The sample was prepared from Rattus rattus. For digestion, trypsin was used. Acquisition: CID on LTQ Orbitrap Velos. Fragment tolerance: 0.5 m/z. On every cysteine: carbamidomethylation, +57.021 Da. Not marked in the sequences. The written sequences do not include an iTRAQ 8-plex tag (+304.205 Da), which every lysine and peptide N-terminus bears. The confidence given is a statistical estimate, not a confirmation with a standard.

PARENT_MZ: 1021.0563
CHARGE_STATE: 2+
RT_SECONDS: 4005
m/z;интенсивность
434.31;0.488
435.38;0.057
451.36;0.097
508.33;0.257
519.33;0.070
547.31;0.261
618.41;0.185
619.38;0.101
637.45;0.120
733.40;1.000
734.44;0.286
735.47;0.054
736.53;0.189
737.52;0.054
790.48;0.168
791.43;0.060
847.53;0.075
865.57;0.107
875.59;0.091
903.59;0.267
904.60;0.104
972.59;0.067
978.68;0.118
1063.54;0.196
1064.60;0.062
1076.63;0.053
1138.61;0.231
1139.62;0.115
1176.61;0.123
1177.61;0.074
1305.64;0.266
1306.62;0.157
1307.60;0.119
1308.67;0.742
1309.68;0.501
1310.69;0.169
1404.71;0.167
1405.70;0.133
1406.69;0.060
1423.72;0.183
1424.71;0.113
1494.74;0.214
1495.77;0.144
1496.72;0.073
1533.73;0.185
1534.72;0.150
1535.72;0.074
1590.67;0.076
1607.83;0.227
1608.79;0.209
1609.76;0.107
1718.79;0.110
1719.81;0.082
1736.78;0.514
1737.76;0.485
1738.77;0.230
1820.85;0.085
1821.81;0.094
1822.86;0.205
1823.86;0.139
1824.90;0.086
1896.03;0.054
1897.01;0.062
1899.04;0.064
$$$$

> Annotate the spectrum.
y1 +K 451.36; y2 +G 508.33; y3 +E 637.45; y4 +V 736.53; y5 +E 865.57; y6 +L 978.68; y7 +C 1138.61; y9 +GL 1308.67; y10 +D 1423.72; y11 +A 1494.74; y12 +I 1607.83; b1 +E 434.31; b2 +I 547.31; b3 +A 618.41; b4 +D 733.40; b5 +G 790.48; b6 +L 903.59; b7 +C 1063.54; b8 +L 1176.61; b9 +E 1305.64; b10 +V 1404.71; b11 +E 1533.73; b12 +G 1590.67; y5-H2O 847.53; a2 519.33; b1 13C 435.38; b4 13C 734.44; y4 13C 737.52; b5 13C 791.43; b6 13C 904.60; b7 13C 1064.60; y7 13C 1139.62; b8 13C 1177.61; b9 13C 1306.62; y9 13C 1309.68; y10 13C 1424.71; y11 13C 1495.77; b11 13C 1534.72; y12 13C 1608.79

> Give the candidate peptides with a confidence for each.
EIADGLCLEVEGK (confident, 99%)

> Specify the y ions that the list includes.
y1, y2, y3, y4, y5, y6, y7, y9, y10, y11 and y12.

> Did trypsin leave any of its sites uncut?
It has none.

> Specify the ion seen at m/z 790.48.
The ion b5 gives the peak at m/z 790.48; it corresponds to the first 5 residues (EIADG), charge 1+.